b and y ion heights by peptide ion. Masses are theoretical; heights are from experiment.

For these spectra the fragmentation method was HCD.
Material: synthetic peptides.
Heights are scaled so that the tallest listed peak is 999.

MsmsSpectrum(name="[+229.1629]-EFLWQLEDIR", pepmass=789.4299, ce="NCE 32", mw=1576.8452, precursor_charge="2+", data=[(175.119, 130, "y1"), (288.203, 999, "y2"), (359.213, 130, "b1"), (403.230, 70, "y3"), (506.281, 110, "b2"), (532.273, 10, "y4"), (619.365, 180, "b3"), (645.357, 20, "y5"), (773.415, 30, "y6"), (805.445, 100, "b4"), (933.503, 100, "b5"), (959.495, 60, "y7"), (1046.587, 40, "b6"), (1072.579, 30, "y8"), (1175.630, 40, "b7"), (1219.647, 70, "y9"), (1290.657, 290, "b8"), (1403.741, 20, "b9")])

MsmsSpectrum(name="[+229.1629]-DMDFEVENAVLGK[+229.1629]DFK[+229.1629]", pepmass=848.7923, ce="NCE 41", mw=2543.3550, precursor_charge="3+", data=[(345.197, 529, "b1"), (376.276, 390, "y1"), (476.238, 150, "b2"), (498.318, 20, "y4(2+)"), (523.344, 589, "y2"), (526.829, 70, "y5(2+)"), (583.371, 100, "y6(2+)"), (591.265, 999, "b3"), (632.905, 50, "y7(2+)"), (638.371, 150, "y3"), (668.424, 30, "y8(2+)"), (738.333, 300, "b4"), (867.376, 649, "b5"), (966.444, 200, "b6"), (995.629, 30, "y4"), (1052.651, 100, "y5"), (1095.487, 120, "b7"), (1165.734, 80, "y6"), (1209.530, 90, "b8"), (1280.567, 60, "b9"), (1379.635, 20, "b10")])

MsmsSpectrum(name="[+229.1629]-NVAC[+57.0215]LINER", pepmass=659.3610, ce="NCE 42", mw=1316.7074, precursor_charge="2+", data=[(175.119, 979, "y1"), (304.162, 120, "y2"), (344.213, 829, "b1"), (418.204, 100, "y3"), (443.282, 460, "b2"), (514.319, 669, "b3"), (531.289, 70, "y4"), (644.373, 100, "y5"), (674.349, 999, "b4"), (787.433, 420, "b5"), (804.403, 100, "y6"), (875.440, 170, "y7"), (900.517, 80, "b6"), (974.509, 120, "y8")])

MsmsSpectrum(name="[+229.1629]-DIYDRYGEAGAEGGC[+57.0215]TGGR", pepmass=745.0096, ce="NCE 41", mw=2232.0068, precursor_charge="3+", data=[(175.119, 360, "y1"), (232.140, 50, "y2"), (289.162, 190, "y3"), (345.197, 639, "b1"), (390.210, 180, "y4"), (446.740, 150, "b5(2+)"), (458.281, 450, "b2"), (550.240, 50, "y5"), (556.782, 50, "b7(2+)"), (621.345, 470, "b3"), (656.822, 70, "b9(2+)"), (664.283, 999, "y7"), (685.333, 370, "b10(2+)"), (720.852, 380, "b11(2+)"), (736.371, 859, "b4"), (749.329, 789, "y15(2+)"), (785.373, 380, "b12(2+)"), (793.326, 400, "y8"), (806.842, 60, "y16(2+)"), (813.883, 230, "b13(2+)"), (842.394, 390, "b14(2+)"), (864.363, 240, "y9"), (888.374, 90, "y17(2+)"), (921.384, 739, "y10"), (922.410, 290, "b15(2+)"), (944.916, 669, "y18(2+)"), (992.421, 699, "y11"), (1029.955, 110, "b18(2+)"), (1121.464, 160, "y12"), (1178.485, 500, "y13"), (1241.600, 30, "b8"), (1341.549, 410, "y14"), (1440.696, 30, "b11")])